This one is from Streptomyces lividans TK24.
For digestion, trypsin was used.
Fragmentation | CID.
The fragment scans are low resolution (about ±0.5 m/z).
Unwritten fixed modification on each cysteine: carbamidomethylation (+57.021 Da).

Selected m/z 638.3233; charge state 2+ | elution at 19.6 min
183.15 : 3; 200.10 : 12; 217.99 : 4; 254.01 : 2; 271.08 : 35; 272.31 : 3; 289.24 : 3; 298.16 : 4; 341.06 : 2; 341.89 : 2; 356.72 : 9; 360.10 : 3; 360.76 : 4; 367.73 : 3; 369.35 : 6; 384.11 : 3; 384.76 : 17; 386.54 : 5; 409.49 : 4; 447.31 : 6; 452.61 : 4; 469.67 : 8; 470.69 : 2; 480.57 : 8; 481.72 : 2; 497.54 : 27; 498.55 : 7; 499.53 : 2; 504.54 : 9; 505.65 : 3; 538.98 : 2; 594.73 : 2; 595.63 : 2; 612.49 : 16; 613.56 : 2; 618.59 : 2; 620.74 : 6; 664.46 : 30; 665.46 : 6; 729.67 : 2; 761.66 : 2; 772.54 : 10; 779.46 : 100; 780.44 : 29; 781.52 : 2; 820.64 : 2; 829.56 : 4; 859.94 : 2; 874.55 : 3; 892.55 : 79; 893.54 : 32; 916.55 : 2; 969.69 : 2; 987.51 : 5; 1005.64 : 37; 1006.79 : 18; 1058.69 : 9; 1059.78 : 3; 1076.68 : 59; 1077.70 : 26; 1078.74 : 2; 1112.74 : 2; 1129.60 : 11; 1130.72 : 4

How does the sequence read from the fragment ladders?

The uncharged mass of the precursor at m/z 638.3233 (2+) is 1274.632 Da.

y-ion ladder, read starting at the C-terminus, from H2O plus a proton (19.018):
y? 289.24: +270.22 = a gap that fits N + R (order open)
y? 447.31: +158.07 = a gap that fits A + S, or G + T (order open)
y? 504.54: +57.23 = G
y? 664.46: +159.92 = C(+57.02)
y? 779.46: +115.00 = D
y? 892.55: +113.09 = L/I
y? 1005.64: +113.09 = L/I
y? 1076.68: +71.04 = A
Between the last y ion and the whole peptide (MH+): 198.96 = a gap that fits A + K/Q (order open)

Here is the b series, read from the N-terminus and starting from a proton (1.007):
b2 200.10: +199.09 = a gap that fits A + K/Q (order open)
b3 271.08: +70.98 = A
b5 497.54: +226.46 = a gap that fits E + P, or L/I + L/I (order open)
b6 612.49: +114.95 = D
b7 772.54: +160.05 = C(+57.02)
b8 829.56: +57.02 = G
b9 916.55: +86.99 = S
b11 1058.69: +142.14 = perhaps A + A
b12 1129.60: +70.91 = A
Taking water and the last b ion from MH+ leaves 128.03 = K/Q

Between the cleavages of b 916.55 and y 289.24, by the precursor mass: 70.86 = A
Between the cleavages of b 1058.69 and y 289.24, by the precursor mass: 71.28 = A

What the steps support is [199.09 Da]ALLDCGSAAA(K/Q); they leave the rest open. Any L could be I.

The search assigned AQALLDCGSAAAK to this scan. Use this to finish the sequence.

AQ weighs 199.096, for the gap of 199.09.
Calculated mass 1274.629 Da; observed 1274.632 Da.

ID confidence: confident, 99%
Marked peaks:
* 183.15 = b2-17
* 200.10 = b2
* 271.08 = b3
* 289.24 = y3
* 447.31 = y5
* 480.57 = b5-17
* 481.72 = b5-17+i
* 497.54 = b5
* 498.55 = b5+i
* 504.54 = y6
* 505.65 = y6+i
* 538.98 = y11^2
* 612.49 = b6
* 613.56 = b6+i
* 664.46 = y7
* 665.46 = y7+i
* 772.54 = b7
* 779.46 = y8
* 780.44 = y8+i
* 829.56 = b8
* 874.55 = y9-18
* 892.55 = y9
* 893.54 = y9+i
* 916.55 = b9
* 969.69 = b10-18
* 1005.64 = y10
* 1006.79 = y10+i
* 1058.69 = b11
* 1076.68 = y11
* 1077.70 = y11+i
* 1129.60 = b12
* 1130.72 = b12+i